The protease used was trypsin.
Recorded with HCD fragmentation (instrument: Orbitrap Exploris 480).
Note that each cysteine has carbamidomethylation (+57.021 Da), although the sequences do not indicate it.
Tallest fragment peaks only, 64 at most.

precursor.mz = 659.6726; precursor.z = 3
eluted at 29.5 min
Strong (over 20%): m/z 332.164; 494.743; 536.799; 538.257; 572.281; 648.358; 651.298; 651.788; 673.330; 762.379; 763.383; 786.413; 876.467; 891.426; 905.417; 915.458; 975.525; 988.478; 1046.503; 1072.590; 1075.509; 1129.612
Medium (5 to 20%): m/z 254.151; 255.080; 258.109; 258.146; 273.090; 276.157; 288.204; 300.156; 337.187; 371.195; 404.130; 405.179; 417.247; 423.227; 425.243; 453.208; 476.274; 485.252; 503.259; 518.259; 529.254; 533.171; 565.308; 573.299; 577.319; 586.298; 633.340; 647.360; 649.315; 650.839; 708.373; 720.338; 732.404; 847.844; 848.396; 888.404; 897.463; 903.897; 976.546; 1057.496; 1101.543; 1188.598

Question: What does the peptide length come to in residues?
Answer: 19 residues in total.

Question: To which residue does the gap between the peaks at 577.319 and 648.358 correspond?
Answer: The step is 71.039; alanine (A) has residue mass 71.037 and matches it.

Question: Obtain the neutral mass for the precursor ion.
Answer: The m/z less the proton mass (1.00728), all multiplied by 3, is 1975.996 Da.

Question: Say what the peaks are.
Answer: 763.38: y7, 876.47: y8, 1129.61: y11, 648.36: y6, 1072.59: y10, 905.42: b9, 975.53: y9, 536.80: y10²⁺, 577.32: y5, 848.40: b8, 300.16: GEL internal, 720.34: b7, 254.15: GPV internal, 476.27: y4, 1101.54: b11, 405.18: b4, 425.24: PVLD internal, 258.15: y2-H2O, 276.16: y2, 518.26: b5, 565.31: y11²⁺, 258.11: AGE internal, 371.20: AGEL internal

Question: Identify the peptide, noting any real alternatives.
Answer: FAGELMAQGPVLDATTVEK, probability 0.99
Probably co-isolated: MLSPEDMVELR, charge 2, m/z 660.32; its peaks: 288.20: y2, 332.16: b3, 417.25: y3, 762.38: y6, 891.43: y7, 988.48: y8, 1075.51: y9, 1188.60: y10